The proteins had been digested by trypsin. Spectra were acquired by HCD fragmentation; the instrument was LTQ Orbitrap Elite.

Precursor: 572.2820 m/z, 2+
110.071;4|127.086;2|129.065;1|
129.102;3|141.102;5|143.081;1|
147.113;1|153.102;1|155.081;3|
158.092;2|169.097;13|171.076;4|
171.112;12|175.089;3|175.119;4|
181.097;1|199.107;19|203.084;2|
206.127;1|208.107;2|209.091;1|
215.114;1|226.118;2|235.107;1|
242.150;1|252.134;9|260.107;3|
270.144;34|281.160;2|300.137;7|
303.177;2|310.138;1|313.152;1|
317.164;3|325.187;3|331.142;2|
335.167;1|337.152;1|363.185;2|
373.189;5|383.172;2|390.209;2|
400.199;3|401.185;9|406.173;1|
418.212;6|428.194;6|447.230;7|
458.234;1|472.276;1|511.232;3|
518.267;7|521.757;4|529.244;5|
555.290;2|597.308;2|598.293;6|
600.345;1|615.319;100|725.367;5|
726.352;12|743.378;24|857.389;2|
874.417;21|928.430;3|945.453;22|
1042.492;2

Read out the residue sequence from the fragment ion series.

The precursor m/z of 572.2820 at charge 2+ translates to a neutral mass of 1142.549 Da.

y-ion ladder, read starting at the C-terminus, from H2O plus a proton (19.018):
y1 175.119: +156.101 = R
y ion 303.177: +128.058 = a gap (could be Q, or A + G, in either order)
y ion 390.209: +87.032 = S
y ion 447.230: +57.021 = G
y ion 518.267: +71.037 = A
y ion 615.319: +97.052 = P
y ion 743.378: +128.059 = Q
y ion 874.417: +131.039 = M
y ion 945.453: +71.036 = A
MH+ exceeds the last y ion by 198.10, corresponding to a gap (could be P + T, in either order)

Reading the b ions from the N-terminus, with a proton (1.007) as the start:
b2 199.107: +198.100 = a gap (could be P + T, in either order)
b3 270.144: +71.037 = A
b4 401.185: +131.041 = M
b5 529.244: +128.059 = Q

Reading, N- to C-terminus: [198.100]AMQPAGS[128.058]R (unresolved stretches are given as masses).

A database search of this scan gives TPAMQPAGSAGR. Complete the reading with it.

TP weighs 198.100, for the gap of 198.100.
AG weighs 128.059, for the gap of 128.058.
Whole peptide: calculated 1142.550 Da, measured 1142.549.

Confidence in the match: 0.99
Ion assignments: 129.065 int(AG) | 141.102 int(PA-CO) | 158.092 y1-NH3 | 169.097 int(PA) | 171.112 a2 | 175.089 int(AM-CO) | 175.119 y1 | 181.097 b2-H2O | 199.107 b2 | 203.084 int(AM) | 215.114 y2-NH3 | 226.118 int(QP) | 242.150 a3 | 252.134 b3-H2O | 260.107 int(MQ) | 270.144 b3 | 300.137 int(PAM) | 303.177 y3 | 313.152 int(PAGS) | 331.142 int(AMQ) | 363.185 y8-H2O^2+ | 373.189 a4 | 383.172 b4-H2O | 390.209 y4 | 401.185 b4 | 428.194 int(PAMQ) | 447.230 y5 | 511.232 b5-H2O | 518.267 y6 | 521.757 y11^2+ | 529.244 b5 | 597.308 y7-H2O | 598.293 y7-NH3 | 615.319 y7 | 725.367 y8-H2O | 726.352 y8-NH3 | 743.378 y8 | 857.389 y9-NH3 | 874.417 y9 | 928.430 y10-NH3 | 945.453 y10